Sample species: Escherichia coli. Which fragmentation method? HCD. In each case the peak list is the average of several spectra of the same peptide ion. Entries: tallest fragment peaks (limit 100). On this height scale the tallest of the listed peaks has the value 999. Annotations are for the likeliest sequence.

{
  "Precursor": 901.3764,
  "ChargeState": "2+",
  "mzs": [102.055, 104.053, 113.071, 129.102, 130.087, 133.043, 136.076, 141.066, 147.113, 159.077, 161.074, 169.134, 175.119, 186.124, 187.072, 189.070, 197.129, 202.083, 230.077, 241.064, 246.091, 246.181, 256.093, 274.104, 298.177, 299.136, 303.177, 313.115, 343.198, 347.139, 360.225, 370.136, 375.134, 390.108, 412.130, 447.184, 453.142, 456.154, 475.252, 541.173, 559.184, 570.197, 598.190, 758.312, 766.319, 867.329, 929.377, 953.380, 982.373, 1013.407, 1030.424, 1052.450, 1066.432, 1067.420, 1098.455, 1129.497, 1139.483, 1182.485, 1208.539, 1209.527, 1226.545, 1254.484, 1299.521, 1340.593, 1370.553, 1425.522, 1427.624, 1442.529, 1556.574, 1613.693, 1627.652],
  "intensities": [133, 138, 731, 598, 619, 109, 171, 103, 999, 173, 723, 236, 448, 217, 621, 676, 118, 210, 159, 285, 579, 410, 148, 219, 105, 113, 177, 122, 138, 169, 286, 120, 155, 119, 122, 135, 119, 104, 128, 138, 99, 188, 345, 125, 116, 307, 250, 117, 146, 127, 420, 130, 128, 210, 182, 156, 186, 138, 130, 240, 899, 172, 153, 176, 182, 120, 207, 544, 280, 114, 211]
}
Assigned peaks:
147.113	y1 +K
246.181	y2 +V
360.225	y3 +N
758.312	y6 +TC[Carbamidomethyl]D[Cation:Na]
929.377	y8 +GN
1030.424	y9 +T
1129.497	y10 +V
1226.545	y11 +P
1340.593	y12 +N
1427.624	y13 +S
1613.693	y15 +GE
189.070	b2 +GM
246.091	b3 +G
375.134	b4 +E
1442.529	b14
1556.574	b15 +N
129.102	y1-H2O
130.087	y1-NH3
343.198	y3-NH3
1013.407	y9-NH3
1208.539	y11-H2O
1209.527	y11-NH3
559.184	b6-NH3
161.074	a2
347.139	a4
141.066	internal-TG-H2O
159.077	internal-TG
169.134	internal-PV-CO
187.072	internal-GE
197.129	internal-PV
202.083	internal-SN
256.093	internal-GES-H2O
274.104	internal-GES
298.177	internal-PVT
299.136	internal-SNP
102.055	E immonium
104.053	M immonium
133.043	C(cam) immonium
Peptide call: GMGESNPVTGNTC[Carbamidomethyl]DNVK, carrying a sodium ion in place of a proton (+21.982 Da) at an undetermined site, probability 0.99
Taxon: Escherichia coli